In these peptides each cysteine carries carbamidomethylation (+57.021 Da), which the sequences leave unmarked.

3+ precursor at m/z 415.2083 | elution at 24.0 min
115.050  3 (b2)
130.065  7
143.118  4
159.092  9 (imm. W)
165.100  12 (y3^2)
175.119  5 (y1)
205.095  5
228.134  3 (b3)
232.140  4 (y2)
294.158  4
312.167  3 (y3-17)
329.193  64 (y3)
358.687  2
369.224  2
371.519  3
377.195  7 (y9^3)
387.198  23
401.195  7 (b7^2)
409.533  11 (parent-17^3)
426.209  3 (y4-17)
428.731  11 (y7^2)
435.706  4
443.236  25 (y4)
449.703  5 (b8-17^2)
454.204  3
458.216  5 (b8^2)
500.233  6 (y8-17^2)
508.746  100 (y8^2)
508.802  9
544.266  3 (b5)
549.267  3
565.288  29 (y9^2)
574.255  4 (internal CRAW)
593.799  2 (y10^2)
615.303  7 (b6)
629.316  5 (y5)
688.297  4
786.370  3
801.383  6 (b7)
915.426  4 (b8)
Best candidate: GGLCRAWNPGR [0.99]
Error: -0.8 ppm
Cleavages seen: 10 of 10
Observed mass: 1242.603 Da

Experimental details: Experimental condition: run type: standard. The experiment used HCD for fragmentation. The sample consists of synthetic peptides.